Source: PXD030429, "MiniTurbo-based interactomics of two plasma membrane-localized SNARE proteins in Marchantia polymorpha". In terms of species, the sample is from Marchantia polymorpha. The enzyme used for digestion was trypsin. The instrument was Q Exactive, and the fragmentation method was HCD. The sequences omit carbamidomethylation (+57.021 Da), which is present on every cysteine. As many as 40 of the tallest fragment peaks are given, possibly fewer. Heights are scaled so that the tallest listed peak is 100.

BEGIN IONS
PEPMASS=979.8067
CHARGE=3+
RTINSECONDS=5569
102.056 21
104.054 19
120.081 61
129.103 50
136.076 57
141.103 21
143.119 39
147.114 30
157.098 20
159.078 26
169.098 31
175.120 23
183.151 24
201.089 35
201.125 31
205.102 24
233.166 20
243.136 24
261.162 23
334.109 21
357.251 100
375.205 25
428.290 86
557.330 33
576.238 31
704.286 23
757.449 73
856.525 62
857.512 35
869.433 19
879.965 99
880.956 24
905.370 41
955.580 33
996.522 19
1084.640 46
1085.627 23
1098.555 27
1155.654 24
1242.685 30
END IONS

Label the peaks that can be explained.
147.11 [y1], 357.25 [y3], 428.29 [y4], 557.33 [y5], 757.45 [y7], 856.53 [y8], 955.58 [y9], 1084.64 [y10], 1155.65 [y11], 1242.69 [y12], 334.11 [b3], 576.24 [b5], 704.29 [b6], 905.37 [b8], 129.10 [y1-H2O], 141.10 [int(AP-CO)], 159.08 [int(SA)], 169.10 [int(AP)], 201.09 [int(AE)], 201.13 [int(SL)], 243.14 [int(LE)], 102.06 [imm E], 104.05 [imm M], 120.08 [imm F]

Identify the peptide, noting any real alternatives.
MSDLEQSNPFSTAESASAEVVSLEAPIK
P(correct): 99%

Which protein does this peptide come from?
Uncharacterized protein (AXG93_3468s1000, A0A176WIN3), residues 223 to 250; number of other genes with the same peptide: 1.

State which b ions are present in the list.
b3, b5, b6 and b8.

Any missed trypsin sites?
It has none.